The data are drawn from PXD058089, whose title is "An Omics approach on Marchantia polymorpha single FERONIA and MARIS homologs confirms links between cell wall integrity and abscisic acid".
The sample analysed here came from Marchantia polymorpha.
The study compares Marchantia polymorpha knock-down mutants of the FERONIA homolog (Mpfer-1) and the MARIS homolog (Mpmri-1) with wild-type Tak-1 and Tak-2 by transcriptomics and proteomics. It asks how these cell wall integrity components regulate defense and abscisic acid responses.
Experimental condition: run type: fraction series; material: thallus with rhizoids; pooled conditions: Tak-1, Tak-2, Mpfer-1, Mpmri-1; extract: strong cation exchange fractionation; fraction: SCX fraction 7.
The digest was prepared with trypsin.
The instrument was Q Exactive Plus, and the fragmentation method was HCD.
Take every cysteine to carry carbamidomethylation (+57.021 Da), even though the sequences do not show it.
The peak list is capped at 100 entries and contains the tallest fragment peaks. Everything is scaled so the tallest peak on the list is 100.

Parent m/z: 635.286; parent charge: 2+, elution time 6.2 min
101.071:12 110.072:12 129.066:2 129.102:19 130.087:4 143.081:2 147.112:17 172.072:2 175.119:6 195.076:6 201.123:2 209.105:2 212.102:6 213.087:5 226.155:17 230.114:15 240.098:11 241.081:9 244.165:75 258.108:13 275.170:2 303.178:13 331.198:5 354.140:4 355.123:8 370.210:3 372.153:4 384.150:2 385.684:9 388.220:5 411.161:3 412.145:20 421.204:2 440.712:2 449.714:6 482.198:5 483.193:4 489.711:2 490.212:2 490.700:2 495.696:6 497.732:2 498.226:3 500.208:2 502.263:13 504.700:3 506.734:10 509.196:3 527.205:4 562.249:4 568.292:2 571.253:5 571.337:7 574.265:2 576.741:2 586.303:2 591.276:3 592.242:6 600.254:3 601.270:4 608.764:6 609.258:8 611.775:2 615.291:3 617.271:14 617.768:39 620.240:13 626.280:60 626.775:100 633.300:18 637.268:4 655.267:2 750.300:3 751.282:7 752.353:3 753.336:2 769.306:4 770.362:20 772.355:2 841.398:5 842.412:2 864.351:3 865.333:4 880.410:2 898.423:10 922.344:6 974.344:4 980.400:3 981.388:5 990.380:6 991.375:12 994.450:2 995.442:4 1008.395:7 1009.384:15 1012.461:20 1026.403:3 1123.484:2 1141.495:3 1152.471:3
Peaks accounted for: y1+ +K 147.112, y2+ +P 244.165, y3+ +S 331.198, y4+ +G 388.220, y5+ +N 502.263, y6+ +M 633.300, y7+ +H 770.362, y7++ 385.684, y8+ +A 841.398, y8++ 421.204, y9+ +G 898.423, y9++ 449.714, y10+ +N 1012.461, y10++ 506.734, y11+ +E 1141.495, y11++ 571.253, b2+ +QE 258.108, b3+ +N 372.153, b5+ +GA 500.208, b6+ +H 637.268, b10+ 1026.403, y1-H2O+ 129.102, y1-NH3+ 130.087, y2-H2O+ 226.155, y4-H2O+ 370.210, y6-H2O+ 615.291, y7-H2O+ 752.353, y7-NH3+ 753.336, y9-H2O+ 880.410, y9-H2O++ 440.712, y10-H2O+ 994.450, y10-NH3+ 995.442, y10-H2O++ 497.732, y10-NH3++ 498.226, y11-H2O+ 1123.484, y11-H2O++ 562.249, b2-H2O+ 240.098, b2-NH3+ 241.081, b3-H2O+ 354.140, b3-NH3+ 355.123, b4-H2O+ 411.161, b4-NH3+ 412.145, b5-H2O+ 482.198, b6-NH3+ 620.240, b7-H2O+ 750.300, b7-NH3+ 751.282, b8-H2O+ 864.351, b8-NH3+ 865.333, b9-NH3+ 922.344, b10-H2O+ 1008.395, b10-NH3+ 1009.384, b10-H2O++ 504.700, a1+ 101.071, a2+ 230.114, precursor-H2O++ 626.280, precursor-NH3++ 626.775, int. GA 129.066, int. NG 172.072, immonium H 110.072
Peptide: QENGAHMNGSPK [firm]
Modified residues: none
Calculated monoisotopic mass: 1268.5568 Da
Share of listed intensity explained: 75%
Backbone bonds with an ion: 11 of 11
Organism: Marchantia polymorpha
Stretches of unproven order: none